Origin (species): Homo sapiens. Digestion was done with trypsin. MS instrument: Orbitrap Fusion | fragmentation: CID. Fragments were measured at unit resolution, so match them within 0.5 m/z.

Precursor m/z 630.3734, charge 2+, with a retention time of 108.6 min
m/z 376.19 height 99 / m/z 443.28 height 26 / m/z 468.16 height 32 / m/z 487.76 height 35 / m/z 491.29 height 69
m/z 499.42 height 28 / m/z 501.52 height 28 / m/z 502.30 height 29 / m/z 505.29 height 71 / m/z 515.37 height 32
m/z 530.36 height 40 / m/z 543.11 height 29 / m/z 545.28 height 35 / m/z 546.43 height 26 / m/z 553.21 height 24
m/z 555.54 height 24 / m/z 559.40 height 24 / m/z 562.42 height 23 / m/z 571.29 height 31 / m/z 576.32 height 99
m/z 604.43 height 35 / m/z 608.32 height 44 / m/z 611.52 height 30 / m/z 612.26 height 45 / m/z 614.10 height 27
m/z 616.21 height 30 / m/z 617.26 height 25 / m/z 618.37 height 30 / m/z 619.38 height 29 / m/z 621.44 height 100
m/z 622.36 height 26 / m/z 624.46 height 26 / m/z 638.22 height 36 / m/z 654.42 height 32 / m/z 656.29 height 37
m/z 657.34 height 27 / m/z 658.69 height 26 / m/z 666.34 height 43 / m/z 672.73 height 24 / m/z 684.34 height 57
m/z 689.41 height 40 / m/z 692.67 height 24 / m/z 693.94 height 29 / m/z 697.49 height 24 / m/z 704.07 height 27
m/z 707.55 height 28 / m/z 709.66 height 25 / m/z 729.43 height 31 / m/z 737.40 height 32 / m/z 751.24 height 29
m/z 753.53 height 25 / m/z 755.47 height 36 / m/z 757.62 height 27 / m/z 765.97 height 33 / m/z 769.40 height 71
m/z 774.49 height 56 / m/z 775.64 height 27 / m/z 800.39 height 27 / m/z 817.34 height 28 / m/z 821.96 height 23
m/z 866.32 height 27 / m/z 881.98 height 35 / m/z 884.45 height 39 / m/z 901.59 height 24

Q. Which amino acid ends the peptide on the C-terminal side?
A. Lysine, symbol K.

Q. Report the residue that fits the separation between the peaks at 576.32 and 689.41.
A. Here the gap is 113.09, a match for leucine or isoleucine (L/I) with its residue mass of 113.08.

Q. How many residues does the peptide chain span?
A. Residues: 9.

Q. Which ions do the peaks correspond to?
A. y1 +K(+229.16) = 376.19 | y2 +E = 505.29 | y3 +A = 576.32 | y4 +L = 689.41 | y5 +Q = 817.34 | y7²⁺ +LE = 530.36 | b4 = 443.28 | b5 +Q = 571.29 | b6 +L = 684.34 | b7 +A = 755.47 | b8 +E = 884.45 | y5-NH3 = 800.39 | b5-H2O = 553.21 | b6-H2O = 666.34 | b7-H2O = 737.40 | precursor-H2O²⁺ = 621.44

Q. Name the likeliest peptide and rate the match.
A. SILEQLAEK(+229.16) (99%)

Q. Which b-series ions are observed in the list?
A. b4, b5, b6, b7 and b8.

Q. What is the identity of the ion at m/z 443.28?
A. m/z 443.28 corresponds to b4, i.e. the first 4 residues (SILE), charge 1+.

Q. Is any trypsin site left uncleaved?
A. There are none.

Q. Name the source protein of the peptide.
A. Multifunctional protein CAD (CAD, P27708), residues 1379 to 1387.